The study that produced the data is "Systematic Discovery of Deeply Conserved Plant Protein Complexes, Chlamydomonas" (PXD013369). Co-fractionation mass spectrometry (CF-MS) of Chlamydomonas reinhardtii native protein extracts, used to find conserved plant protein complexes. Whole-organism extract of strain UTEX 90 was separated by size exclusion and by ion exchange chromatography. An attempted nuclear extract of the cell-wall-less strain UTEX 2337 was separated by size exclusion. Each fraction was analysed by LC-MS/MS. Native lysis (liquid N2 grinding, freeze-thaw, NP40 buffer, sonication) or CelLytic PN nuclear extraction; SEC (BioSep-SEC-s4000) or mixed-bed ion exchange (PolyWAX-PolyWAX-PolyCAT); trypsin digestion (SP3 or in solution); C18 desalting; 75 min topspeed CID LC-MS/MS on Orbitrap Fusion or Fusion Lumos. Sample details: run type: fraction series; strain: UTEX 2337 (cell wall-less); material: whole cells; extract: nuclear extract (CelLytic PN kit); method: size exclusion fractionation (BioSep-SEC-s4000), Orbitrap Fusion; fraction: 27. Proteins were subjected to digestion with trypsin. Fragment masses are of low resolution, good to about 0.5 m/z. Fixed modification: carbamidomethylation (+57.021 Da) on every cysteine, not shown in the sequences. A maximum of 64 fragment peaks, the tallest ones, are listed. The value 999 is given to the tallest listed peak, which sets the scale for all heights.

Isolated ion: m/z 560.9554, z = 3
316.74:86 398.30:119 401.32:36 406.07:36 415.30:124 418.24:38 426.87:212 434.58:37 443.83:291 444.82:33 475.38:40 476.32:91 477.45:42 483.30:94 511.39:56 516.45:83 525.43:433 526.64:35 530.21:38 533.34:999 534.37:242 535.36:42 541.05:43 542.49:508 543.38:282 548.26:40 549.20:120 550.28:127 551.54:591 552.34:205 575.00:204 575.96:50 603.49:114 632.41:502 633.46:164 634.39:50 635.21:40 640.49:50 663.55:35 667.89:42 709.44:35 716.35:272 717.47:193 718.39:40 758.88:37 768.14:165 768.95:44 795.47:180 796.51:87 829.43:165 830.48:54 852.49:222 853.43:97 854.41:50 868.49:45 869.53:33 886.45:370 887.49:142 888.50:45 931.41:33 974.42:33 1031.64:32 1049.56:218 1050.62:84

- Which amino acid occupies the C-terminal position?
  K, lysine.

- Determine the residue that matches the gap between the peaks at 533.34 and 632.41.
  The residue matching the gap of 99.07 is valine (V), residue mass 99.07.

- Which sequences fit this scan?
  QMVELDIGYVGEVTK 99%

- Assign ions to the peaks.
  y6^2 316.74, y7^2 398.30, b7^2 415.30, y8^2 426.87, b8^2 443.83, y4 476.32, y9^2 483.30, b9^2 525.43, y5 533.34, y5+i 534.37, y10^2 541.05, b10^2 575.00, b11^2 603.49, y6 632.41, y6+i 633.46, b12^2 667.89, b6 716.35, b14-18^2 758.88, b14^2 or y14-18^2 768.14, y7 795.47, y7+i 796.51, b7 829.43, b7+i 830.48, y8 852.49, y8+i 853.43, b8-18 868.49, b8 886.45, b8+i 887.49, b9 1049.56, b9+i 1050.62